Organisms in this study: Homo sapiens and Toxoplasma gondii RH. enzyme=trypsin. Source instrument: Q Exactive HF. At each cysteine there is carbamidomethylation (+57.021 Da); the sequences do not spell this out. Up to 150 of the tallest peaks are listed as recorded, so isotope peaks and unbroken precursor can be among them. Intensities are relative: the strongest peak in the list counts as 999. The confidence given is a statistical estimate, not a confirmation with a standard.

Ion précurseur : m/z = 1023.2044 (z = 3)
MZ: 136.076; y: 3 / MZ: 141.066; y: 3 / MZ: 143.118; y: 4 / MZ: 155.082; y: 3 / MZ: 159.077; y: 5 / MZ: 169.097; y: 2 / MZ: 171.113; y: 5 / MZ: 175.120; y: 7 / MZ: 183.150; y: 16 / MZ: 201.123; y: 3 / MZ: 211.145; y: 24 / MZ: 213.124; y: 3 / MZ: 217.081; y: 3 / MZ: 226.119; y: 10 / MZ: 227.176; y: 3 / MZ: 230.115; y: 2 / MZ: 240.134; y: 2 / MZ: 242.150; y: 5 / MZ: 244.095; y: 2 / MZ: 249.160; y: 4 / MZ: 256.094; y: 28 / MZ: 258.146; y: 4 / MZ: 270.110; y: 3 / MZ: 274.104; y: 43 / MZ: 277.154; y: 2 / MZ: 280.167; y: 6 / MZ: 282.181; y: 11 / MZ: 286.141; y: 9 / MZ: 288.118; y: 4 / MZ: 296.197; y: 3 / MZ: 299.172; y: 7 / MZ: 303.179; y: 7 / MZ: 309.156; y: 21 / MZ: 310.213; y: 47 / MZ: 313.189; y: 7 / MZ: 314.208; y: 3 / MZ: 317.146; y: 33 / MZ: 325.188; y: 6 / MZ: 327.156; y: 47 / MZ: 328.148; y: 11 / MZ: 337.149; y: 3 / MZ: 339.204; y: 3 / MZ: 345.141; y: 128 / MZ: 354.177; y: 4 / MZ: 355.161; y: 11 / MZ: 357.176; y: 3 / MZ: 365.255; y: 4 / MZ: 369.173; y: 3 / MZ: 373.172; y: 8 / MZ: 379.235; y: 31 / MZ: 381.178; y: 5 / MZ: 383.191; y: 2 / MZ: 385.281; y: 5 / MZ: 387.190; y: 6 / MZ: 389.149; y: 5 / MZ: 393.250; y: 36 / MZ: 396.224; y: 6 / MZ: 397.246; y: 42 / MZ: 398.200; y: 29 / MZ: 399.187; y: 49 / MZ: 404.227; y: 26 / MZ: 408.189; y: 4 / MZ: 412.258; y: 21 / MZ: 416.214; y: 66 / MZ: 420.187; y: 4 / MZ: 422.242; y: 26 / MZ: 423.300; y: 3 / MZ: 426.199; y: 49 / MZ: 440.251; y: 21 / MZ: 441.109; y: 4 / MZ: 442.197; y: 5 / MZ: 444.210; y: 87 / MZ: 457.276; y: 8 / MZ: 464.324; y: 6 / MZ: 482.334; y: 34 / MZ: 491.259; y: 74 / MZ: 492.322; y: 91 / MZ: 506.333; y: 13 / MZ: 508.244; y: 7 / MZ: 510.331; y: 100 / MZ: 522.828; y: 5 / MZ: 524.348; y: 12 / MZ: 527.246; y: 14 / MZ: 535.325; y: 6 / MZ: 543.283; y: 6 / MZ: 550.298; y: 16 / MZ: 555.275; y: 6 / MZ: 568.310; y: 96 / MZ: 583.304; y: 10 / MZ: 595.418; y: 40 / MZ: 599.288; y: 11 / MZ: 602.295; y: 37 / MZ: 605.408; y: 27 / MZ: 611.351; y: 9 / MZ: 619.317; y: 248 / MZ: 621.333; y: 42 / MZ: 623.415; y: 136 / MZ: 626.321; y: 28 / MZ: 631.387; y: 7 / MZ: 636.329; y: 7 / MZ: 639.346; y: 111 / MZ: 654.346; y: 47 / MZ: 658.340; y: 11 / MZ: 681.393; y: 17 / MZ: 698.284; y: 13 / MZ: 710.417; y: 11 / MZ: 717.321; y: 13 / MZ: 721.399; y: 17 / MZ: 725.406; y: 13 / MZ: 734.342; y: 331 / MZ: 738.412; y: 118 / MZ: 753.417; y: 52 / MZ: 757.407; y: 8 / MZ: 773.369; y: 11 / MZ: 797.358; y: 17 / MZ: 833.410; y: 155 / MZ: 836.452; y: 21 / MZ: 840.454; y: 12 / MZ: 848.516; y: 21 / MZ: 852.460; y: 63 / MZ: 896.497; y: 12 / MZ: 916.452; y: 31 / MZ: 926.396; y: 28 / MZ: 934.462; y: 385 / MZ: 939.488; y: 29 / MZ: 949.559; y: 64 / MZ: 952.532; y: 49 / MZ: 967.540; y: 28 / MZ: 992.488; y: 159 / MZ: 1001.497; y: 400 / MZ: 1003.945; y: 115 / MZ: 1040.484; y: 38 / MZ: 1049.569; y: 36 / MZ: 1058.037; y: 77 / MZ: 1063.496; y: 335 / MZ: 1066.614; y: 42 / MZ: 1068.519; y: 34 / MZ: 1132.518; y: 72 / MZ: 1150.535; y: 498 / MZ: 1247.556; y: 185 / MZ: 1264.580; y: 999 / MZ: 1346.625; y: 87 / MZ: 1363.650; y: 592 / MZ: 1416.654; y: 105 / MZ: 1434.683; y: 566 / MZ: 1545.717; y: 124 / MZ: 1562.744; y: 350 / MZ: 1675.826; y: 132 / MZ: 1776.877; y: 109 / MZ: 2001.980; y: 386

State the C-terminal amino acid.
The residue is arginine (R).

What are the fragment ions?
m/z 1264.580: y11
m/z 1363.650: y12
m/z 1434.683: y13
m/z 1150.535: y10
m/z 1001.497: y19^2+
m/z 2001.980: y19
m/z 934.462: y8
m/z 1562.744: y14
m/z 1063.496: y9
m/z 734.342: y6
m/z 619.317: y5
m/z 1247.556: y11-NH3
m/z 992.488: y19-H2O^2+
m/z 833.410: y7
m/z 623.415: int(PIVSLL)
m/z 1675.826: y15
m/z 345.141: b4
m/z 1545.717: y14-NH3
m/z 1776.877: y16
m/z 510.331: int(PIVSL)
m/z 568.310: int(PGATLQ)
m/z 444.210: b5
m/z 1346.625: y12-NH3
m/z 1058.037: y20^2+
m/z 491.259: y4
m/z 1132.518: y10-H2O
m/z 416.214: a5
m/z 753.417: b8
m/z 426.199: b5-H2O
m/z 310.213: int(VPI)
m/z 654.346: b7
m/z 274.104: b3
m/z 1066.614: b11
m/z 397.246: int(PIVS)
m/z 602.295: y5-NH3
m/z 317.146: a4
m/z 916.452: y8-H2O
m/z 256.094: b3-H2O
m/z 404.227: y3
m/z 211.145: int(PI)
m/z 440.251: int(PGATL)
m/z 412.258: int(LQAV)
m/z 183.150: int(PI-CO)
m/z 717.321: y6-NH3
m/z 840.454: b9
m/z 773.369: y14-NH3^2+
m/z 226.119: int(PGA)
m/z 286.141: int(DAV)
m/z 636.329: b7-H2O
m/z 299.172: int(QAV)
m/z 303.179: y2
m/z 175.120: y1
m/z 313.189: int(LQA)
m/z 387.190: int(TDAV)
m/z 171.113: int(AV)
m/z 242.150: int(LQ)
m/z 159.077: b2
m/z 288.118: int(TDA)
m/z 143.118: int(AV-CO)
m/z 314.208: int(SLL)
m/z 339.204: int(LPGA)
m/z 270.110: int(TDA-H2O)
m/z 141.066: b2-H2O
m/z 296.197: int(SLL-H2O)
m/z 201.123: int(SL)
m/z 227.176: int(LL)
m/z 155.082: int(PG)
m/z 217.081: int(TD)
m/z 244.095: int(DQ)
m/z 383.191: int(DAVP)
m/z 230.115: int(TQ)

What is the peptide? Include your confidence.
GTDAVPIVSLLPGATLQAVNSETVDQSTQR
Match confidence: 0.99
Next best: nothing close

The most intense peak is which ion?
Assignment for m/z 1264.580: y11, i.e. the last 11 residues (NSETVDQSTQR), charge 1+.

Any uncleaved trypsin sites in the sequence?
No.

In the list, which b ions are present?
b2, b3, b4, b5, b7, b8, b9 and b11.